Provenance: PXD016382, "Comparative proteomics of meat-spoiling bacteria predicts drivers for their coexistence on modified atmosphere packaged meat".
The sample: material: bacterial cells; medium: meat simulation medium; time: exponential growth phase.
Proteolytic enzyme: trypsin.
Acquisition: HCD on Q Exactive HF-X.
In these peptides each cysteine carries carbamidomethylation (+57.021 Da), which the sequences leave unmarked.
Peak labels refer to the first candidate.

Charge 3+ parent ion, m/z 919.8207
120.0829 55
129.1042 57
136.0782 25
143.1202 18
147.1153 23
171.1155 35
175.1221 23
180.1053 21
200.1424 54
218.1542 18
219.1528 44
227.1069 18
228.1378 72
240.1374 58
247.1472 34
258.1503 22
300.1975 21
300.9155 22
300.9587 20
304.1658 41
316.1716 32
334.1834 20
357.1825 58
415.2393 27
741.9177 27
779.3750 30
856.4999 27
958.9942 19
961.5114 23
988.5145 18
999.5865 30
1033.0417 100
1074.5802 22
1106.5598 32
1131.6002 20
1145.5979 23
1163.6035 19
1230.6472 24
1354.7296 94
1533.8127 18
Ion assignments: 175.1221 = y1, 304.1658 = y2, 961.5114 = y8, 1533.8127 = y13, 1033.0417 = y18^2+, 1106.5598 = y19^2+, 247.1472 = b2, 334.1834 = b3, 316.1716 = b3-H2O, 415.2393 = b4-H2O, 219.1528 = a2, 300.1975 = int(SVL), 120.0829 = Imm-F, 136.0782 = Imm-Y
Possible peptides:
  FVSVLM(+15.99)PATVYTEQTIEATIKDER [90%]
Mods: oxidation on M6
Formula: C122H197N29O41S
Calculated monoisotopic mass: 2756.3942 Da
Matched intensity: 37%
Organism: Brochothrix thermosphacta
Residues whose order the peaks leave open: F1-V2, V4-L5, P7-Y11, T12-I16, E17-D22